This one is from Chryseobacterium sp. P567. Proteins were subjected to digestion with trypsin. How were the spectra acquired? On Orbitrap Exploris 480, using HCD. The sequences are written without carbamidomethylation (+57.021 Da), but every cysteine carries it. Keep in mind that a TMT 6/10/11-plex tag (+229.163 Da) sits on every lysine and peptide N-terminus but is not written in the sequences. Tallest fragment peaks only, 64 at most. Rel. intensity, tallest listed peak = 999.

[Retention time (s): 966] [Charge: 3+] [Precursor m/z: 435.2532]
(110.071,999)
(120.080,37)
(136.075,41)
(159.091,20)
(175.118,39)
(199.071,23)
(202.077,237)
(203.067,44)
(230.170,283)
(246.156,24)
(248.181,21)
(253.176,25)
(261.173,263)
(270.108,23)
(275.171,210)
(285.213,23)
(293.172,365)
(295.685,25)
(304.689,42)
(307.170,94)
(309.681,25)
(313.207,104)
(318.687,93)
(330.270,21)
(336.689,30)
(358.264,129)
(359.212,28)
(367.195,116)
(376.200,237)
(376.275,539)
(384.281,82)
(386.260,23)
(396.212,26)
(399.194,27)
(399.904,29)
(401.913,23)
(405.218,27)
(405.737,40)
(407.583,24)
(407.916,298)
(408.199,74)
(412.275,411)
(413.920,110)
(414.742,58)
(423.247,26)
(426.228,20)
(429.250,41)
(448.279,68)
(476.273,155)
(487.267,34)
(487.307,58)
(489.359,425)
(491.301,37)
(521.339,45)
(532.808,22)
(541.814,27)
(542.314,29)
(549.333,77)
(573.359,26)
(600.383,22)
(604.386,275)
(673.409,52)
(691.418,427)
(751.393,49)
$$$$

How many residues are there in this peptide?
Its length is 7 residues.

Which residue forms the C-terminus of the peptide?
Lysine [K].

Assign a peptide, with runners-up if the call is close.
M(ox)VHSDLK [confident]

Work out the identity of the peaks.
imm H: 110.071
int(SD): 203.067
tag ion: 230.170
b3²⁺: 307.170
y1-H2O: 358.264
y1: 376.275
b5-H2O²⁺: 399.194
y5-H2O²⁺: 405.737
b5²⁺: 408.199
b2-CH4SO: 412.275
prec-CH4SO³⁺: 413.920
y5²⁺: 414.742
prec-H2O³⁺: 429.250
a2: 448.279
b2: 476.273
y2: 489.359
b3-CH4SO: 549.333
y3: 604.386
y4-H2O: 673.409
y4: 691.418
b5-CH4SO: 751.393

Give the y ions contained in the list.
y1, y2, y3, y4 and y5.

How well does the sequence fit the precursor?
The calculated m/z equals 435.2530; accordingly, the error equals +0.5 ppm.

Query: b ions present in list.
b2, b3 and b5.

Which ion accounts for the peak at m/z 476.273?
What appears at m/z 476.273 is b2, namely the first 2 residues (MV), charge 1+.